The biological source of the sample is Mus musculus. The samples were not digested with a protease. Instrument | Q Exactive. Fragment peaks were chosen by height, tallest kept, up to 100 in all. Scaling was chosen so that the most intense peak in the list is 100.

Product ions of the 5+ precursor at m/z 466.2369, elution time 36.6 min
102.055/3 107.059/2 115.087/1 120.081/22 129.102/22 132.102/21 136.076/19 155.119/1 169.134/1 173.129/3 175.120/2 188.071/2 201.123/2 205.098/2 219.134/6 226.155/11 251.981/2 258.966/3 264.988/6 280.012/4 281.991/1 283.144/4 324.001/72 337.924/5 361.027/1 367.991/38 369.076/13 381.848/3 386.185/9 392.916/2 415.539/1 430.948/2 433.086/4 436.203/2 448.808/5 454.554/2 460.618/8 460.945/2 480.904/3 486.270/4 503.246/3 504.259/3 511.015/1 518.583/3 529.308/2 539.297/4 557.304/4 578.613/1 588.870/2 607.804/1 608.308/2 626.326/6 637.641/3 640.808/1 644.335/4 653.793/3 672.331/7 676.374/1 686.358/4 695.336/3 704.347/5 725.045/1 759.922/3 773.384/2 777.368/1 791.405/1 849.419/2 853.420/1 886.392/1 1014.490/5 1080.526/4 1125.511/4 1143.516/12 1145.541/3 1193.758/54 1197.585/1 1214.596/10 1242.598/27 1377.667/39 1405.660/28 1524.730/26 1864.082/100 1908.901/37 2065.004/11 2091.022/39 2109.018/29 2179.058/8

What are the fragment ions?
102.055 → imm(E)
120.081 → imm(F)
132.102 → y1
136.076 → imm(Y)
201.123 → y2-H2O
219.134 → y2
226.155 → b2
381.848 → b9+++
386.185 → b3
486.270 → int. ERVT
504.259 → int. FAER
886.392 → b7
1014.490 → b8
1125.511 → b9-H2O
1214.596 → a10
1242.598 → b10
1377.667 → a11
1405.660 → b11
1908.901 → b15
2091.022 → b17-H2O
2109.018 → b17

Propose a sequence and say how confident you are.
PKC(cam)PKC(cam)DKEVYFAERVTSL
Confidence: 98%

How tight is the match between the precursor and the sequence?
We calculate m/z 466.2363, so the error is +1.3 ppm.